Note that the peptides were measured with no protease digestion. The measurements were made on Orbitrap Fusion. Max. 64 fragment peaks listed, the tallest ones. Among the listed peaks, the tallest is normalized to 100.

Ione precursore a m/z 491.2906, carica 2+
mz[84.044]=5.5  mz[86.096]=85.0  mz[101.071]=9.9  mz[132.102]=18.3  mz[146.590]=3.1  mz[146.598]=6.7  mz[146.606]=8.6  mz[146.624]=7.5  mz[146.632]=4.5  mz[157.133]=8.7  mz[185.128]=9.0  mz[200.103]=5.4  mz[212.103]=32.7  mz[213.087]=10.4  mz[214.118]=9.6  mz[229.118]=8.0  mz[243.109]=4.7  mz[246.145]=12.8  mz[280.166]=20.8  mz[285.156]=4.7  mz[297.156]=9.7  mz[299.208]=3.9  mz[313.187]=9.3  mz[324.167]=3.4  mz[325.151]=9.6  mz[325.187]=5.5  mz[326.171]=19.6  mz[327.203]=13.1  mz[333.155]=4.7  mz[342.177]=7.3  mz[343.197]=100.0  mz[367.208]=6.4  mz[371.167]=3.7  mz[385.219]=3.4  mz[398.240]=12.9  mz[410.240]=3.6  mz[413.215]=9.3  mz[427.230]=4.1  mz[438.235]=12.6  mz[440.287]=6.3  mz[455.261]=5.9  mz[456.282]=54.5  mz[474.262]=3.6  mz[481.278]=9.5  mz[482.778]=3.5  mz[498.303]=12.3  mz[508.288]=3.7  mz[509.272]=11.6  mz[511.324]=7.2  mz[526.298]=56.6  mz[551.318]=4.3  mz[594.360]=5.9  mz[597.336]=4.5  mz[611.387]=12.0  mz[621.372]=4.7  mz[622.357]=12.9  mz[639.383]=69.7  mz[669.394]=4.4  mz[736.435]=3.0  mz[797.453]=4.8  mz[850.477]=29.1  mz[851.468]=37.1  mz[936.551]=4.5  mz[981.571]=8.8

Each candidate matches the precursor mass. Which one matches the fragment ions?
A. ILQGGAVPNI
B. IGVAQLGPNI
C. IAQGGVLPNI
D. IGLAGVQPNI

Option C: IAQGGVLPNI.

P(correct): 0.99
Ion assignments:
imm(Q-NH3) 84.044
imm(L/I) 86.096
imm(Q) 101.071
y1 132.102
a2 157.133
b2 185.128
internal AQ 200.103
internal PN 212.103
internal GGV 214.118
y2-NH3 229.118
internal QGG 243.109
y2 246.145
b3 313.187
y3-H2O 325.187
y3-NH3 326.171
internal GGVL 327.203
internal QGGV 342.177
y3 343.197
b5 427.230
y4 456.282
precursor-NH3 2+ 482.778
a6 498.303
b6-H2O 508.288
b6-NH3 509.272
b6 526.298
a7 611.387
b7-H2O 621.372
b7-NH3 622.357
b7 639.383
y7 669.394
b8 736.435
y8 797.453
b9 850.477
y9-NH3 851.468
precursor 981.571